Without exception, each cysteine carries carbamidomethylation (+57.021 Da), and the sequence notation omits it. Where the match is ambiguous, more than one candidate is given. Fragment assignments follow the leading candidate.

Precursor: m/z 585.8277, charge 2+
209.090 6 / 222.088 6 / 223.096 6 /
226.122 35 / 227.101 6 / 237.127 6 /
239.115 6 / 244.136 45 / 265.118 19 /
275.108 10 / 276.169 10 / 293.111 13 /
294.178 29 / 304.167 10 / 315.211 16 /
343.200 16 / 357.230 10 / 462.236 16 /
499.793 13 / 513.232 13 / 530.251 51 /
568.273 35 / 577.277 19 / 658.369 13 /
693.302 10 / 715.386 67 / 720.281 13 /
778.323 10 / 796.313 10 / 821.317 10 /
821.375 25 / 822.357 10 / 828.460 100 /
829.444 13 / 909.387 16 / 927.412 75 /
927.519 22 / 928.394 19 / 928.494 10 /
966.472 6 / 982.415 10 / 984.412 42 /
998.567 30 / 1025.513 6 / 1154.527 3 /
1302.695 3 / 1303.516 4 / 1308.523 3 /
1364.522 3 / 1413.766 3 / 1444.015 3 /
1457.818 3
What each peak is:
y7+ 828.460
y6+ 715.386
y4+ 530.251
b3-H2O+ 226.122
y9+ 998.567
y8+ 927.519
b4+ 343.200
y4-NH3+ 513.232
y9++ 499.793
y2+ 304.167
Suggested sequence: TAAVLGKPEER (very strong, 99%)
Modifications: none
Elemental formula: C50H87N15O17
Calculated mass: 1169.6404 Da
Precursor error: +0.4 ppm
Intensity explained: 38%
Bond coverage: 6 of 10
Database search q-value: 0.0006

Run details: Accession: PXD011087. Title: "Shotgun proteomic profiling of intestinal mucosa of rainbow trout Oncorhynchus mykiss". The sample originates from Oncorhynchus mykiss. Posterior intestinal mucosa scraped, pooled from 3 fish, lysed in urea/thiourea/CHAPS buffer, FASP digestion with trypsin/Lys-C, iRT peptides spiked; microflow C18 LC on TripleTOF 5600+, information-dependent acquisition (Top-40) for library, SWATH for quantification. Sample conditions: material: posterior intestinal mucosa; treatment: Yersinia ruckeri biotype 2 (A7959-11) bath exposure; time: 3 days post exposure; extract: FASP tryptic digest. Protease: trypsin. Instrument of acquisition: TripleTOF 5600.